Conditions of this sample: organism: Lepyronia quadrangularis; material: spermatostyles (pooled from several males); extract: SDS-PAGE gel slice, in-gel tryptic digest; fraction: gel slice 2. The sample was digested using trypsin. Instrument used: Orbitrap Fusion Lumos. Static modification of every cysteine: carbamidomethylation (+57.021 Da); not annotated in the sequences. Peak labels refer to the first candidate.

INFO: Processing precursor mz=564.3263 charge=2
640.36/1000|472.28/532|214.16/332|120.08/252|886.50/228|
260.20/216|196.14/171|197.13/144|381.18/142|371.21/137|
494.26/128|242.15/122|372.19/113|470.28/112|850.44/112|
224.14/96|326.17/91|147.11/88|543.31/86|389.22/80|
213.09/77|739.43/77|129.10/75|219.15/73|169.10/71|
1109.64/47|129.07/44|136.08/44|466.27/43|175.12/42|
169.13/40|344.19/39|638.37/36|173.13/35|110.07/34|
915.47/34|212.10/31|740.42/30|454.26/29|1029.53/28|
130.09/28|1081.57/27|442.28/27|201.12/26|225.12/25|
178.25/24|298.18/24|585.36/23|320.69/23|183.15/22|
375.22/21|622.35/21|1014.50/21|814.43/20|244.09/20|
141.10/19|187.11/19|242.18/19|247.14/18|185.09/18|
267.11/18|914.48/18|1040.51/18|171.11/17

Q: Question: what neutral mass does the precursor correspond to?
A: 1126.638 Da, the result of (m/z minus 1.00728) times 2.

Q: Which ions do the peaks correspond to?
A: 147.11 y1 +K, 260.20 y2 +I, 375.22 y3 +D, 472.28 y4 +P, 543.31 y5 +A, 640.36 y6 +P, 320.69 y6^2, 739.43 y7 +V, 886.50 y8 +F, 242.15 b2 +QI, 389.22 b3 +F, 129.10 y1-18, 130.09 y1-17, 242.18 y2-18, 454.26 y4-18, 622.35 y6-18, 224.14 b2-18, 225.12 b2-17, 371.21 b3-18, 372.19 b3-17, 470.28 b4-18, 638.37 b6-18, 850.44 b8-18, 214.16 a2, 141.10 internal PA-28, 169.10 internal PA, 169.13 internal VP-28, 185.09 internal PD-28, 197.13 internal VP, 213.09 internal PD, 219.15 internal FV-28, 247.14 internal FV, 326.17 internal PDI, 381.18 internal PAPD, 494.26 internal PAPDI, 120.08 immonium F

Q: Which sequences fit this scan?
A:
1) QIFVPAPDIK: very high

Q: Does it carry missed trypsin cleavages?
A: None present.

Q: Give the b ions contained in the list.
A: b2 and b3.

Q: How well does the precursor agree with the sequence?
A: Calculated m/z: 564.3266; error: -0.5 ppm.